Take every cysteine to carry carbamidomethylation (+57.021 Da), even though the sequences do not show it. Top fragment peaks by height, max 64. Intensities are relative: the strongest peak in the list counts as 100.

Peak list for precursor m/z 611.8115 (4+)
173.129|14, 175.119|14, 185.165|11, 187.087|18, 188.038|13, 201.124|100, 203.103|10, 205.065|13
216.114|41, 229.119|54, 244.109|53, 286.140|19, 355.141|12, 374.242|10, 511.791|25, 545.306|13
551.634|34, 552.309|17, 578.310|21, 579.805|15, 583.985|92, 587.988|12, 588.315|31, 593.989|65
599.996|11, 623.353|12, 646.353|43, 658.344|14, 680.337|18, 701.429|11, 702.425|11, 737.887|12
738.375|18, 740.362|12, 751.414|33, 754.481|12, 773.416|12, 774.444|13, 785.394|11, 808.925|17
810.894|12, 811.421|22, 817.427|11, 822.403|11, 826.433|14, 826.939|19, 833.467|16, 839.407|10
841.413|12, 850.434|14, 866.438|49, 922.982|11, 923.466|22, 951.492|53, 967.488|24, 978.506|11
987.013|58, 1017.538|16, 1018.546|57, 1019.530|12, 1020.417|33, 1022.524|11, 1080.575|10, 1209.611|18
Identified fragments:
552.309	y4+
623.353	y5+ +A
751.414	y7+ +GA
866.438	y8+ +D
967.488	y9+ +T
1080.575	y10+ +I
1209.611	y11+ +E
737.887	y13++ +HK
773.416	y14++ +A
808.925	y15++ +A
922.982	y17++ +ID
951.492	y18++ +G
987.013	y19++ +A
658.344	y19+++
229.119	b2+ +VE
286.140	b3+ +G
978.506	y19-NH3++
201.124	a2+
Peptide call: VEGWAGIDAAHKEITDGAANYKK [99%]
Molecular formula: C108H166N30O35 | Precursor error: +1.5 ppm | Protein: Inorganic pyrophosphatase (ppa, A0A1R1JFB5) | Protein positions: 153-175 | Observed mass: 2443.217 Da | Order taken from the database: V1-E2, I7-D8, H11-K12, G17-A18, N20-K23

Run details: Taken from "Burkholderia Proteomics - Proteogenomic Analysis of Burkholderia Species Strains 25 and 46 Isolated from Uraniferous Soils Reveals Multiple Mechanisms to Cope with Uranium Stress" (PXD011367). The sample analysed here came from Burkholderia sp. H5.7(2011). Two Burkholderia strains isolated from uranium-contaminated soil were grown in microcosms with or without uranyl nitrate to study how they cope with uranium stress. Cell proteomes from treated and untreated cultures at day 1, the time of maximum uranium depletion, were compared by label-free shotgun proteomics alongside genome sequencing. Sample conditions: strain: SRS-46; genome: SAMN08567954; material: cells; treatment: untreated (no uranium); dose: 0 µM uranium; time: 1 day; medium: 4 M medium with 0.04% yeast extract. The digesting enzyme was trypsin. Spectra from Q Exactive.